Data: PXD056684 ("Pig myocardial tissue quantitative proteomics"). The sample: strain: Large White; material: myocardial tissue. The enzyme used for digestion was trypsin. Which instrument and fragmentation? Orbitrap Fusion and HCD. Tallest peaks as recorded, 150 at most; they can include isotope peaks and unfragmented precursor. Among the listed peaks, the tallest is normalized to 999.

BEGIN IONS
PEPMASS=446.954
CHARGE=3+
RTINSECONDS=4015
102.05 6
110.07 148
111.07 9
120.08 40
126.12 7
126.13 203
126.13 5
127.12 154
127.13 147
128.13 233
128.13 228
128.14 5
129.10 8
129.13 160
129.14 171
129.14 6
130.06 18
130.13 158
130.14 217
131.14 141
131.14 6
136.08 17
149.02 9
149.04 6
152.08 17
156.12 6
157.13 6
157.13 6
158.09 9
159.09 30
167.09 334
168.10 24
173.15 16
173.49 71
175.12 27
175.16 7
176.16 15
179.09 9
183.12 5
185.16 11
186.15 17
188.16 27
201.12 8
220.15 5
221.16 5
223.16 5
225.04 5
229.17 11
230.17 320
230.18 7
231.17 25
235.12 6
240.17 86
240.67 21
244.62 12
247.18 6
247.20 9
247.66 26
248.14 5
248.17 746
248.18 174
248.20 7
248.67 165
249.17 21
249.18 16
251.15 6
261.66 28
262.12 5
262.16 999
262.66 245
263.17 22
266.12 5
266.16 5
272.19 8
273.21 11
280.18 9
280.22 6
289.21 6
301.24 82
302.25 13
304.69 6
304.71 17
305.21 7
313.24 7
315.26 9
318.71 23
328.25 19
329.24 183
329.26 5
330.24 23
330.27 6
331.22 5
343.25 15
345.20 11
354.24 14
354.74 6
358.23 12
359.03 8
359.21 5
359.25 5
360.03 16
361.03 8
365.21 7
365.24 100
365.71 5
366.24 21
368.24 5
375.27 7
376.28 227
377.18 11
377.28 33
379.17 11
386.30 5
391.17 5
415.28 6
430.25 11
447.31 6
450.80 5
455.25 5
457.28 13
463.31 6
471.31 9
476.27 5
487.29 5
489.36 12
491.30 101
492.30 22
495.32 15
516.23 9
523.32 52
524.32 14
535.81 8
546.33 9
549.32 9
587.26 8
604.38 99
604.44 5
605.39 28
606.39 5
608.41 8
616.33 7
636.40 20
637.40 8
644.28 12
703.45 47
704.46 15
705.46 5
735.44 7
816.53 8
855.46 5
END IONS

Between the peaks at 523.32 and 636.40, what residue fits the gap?
The difference is 113.08, which corresponds to leucine or isoleucine (L/I), residue mass 113.08.

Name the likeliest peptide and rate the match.
  [+229.1629]-VH[+57.0215]IVIDK[+229.1629] (prob. 90%)

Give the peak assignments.
- immonium H, 110.07
- immonium H+i, 111.07
- reporter, 126.12
- reporter, 126.13
- reporter, 126.13
- reporter, 127.12
- reporter, 127.13
- reporter, 128.13
- reporter, 128.13
- reporter, 128.14
- reporter, 129.13
- reporter, 129.14
- reporter, 129.14
- reporter, 130.13
- reporter, 130.14
- reporter, 131.14
- reporter, 131.14
- intact tag, 230.17
- intact tag+i, 231.17
- b(2)²⁺, 262.16
- b(2)²⁺+i, 262.66
- b(2)²⁺+2i, 263.17
- a(1), 301.24
- a(1)+i, 302.25
- b(3)²⁺, 318.71
- b(1), 329.24
- b(1)+i, 330.24
- y(1)-NH3, 359.25
- b(4)²⁺, 368.24
- y(1), 376.28
- y(1)+i, 377.28
- y(2), 491.30
- y(2)+i, 492.30
- a(2), 495.32
- b(2), 523.32
- b(2)+i, 524.32
- y(3), 604.38
- y(3)+i, 605.39
- y(3)+2i, 606.39
- a(3), 608.41
- b(3), 636.40
- b(3)+i, 637.40
- y(4), 703.45
- y(4)+i, 704.46
- y(4)+2i, 705.46
- y(5), 816.53